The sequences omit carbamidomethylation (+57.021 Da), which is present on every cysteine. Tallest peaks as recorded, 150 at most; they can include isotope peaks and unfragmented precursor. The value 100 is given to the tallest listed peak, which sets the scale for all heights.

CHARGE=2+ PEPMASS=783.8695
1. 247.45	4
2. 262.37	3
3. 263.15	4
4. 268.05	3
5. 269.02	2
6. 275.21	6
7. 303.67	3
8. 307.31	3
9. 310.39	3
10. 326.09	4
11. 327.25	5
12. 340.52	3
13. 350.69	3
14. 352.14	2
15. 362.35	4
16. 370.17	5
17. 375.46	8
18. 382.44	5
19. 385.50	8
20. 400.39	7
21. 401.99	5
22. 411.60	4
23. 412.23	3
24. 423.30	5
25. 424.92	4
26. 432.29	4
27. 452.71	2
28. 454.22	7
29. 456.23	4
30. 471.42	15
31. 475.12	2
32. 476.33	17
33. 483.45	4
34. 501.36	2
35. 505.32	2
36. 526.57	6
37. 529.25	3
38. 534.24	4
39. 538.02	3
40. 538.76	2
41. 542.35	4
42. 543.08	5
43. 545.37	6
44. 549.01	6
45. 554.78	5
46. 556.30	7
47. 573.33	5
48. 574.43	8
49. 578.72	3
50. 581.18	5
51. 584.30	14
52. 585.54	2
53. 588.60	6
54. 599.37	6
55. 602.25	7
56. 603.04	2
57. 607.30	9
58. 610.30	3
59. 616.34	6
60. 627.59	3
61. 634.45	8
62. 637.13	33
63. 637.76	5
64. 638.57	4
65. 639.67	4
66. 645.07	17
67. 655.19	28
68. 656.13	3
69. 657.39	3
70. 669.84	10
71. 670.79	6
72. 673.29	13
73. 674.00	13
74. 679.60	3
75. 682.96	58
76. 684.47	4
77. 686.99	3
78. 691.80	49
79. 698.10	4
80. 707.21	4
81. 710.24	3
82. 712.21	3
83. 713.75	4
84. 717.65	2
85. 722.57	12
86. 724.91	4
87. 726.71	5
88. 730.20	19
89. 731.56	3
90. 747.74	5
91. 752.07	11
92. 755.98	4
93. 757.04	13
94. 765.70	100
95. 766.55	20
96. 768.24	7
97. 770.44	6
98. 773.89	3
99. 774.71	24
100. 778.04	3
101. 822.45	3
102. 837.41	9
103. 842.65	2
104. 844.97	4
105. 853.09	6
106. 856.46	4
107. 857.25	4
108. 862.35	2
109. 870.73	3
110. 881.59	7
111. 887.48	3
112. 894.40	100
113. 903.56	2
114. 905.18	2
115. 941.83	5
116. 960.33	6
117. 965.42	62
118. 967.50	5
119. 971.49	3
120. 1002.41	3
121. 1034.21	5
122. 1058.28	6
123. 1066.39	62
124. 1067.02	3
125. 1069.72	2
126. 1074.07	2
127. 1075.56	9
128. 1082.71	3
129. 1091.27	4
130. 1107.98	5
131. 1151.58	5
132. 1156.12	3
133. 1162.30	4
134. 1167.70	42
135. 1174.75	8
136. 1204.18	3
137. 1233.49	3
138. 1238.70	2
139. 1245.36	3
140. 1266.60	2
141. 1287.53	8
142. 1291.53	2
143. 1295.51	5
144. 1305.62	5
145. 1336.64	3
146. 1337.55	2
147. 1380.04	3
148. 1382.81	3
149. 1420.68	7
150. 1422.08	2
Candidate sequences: {"ALSGATTAGDDMTLDK": 0.99}
Modifications: none | Intensity explained: 44% | Cleavages seen: 12 of 15 | Observed mass: 1565.724 Da | Stretches of unproven order: A1-L2, G4-A5, T13-L14
Peaks accounted for:
476.33	y4
501.36	b6
574.43	a7
584.30	b7-H2O or y11++
602.25	b7
607.30	y5
655.19	b8-H2O
656.13	b8-H2O M+1
673.29	b8
682.96	y14-H2O++
691.80	y14++
722.57	y6
730.20	b9
774.71	p-H2O++
837.41	y7
894.40	y8
965.42	y9
1066.39	y10
1167.70	y11
1287.53	b14-H2O
1295.51	y13
1305.62	b14
1420.68	b15

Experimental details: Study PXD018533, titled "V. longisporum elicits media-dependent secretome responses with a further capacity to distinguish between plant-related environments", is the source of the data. organism=Verticillium longisporum. Experimental condition: strain: Vl43; material: culture supernatant (exoproteome); medium: simulated xylem medium; time: 4 days in test medium after 4 days pre-culture. The sample was digested using trypsin. Setup: LTQ Orbitrap Velos, CID. MS2 resolution: low (0.5 m/z tolerance).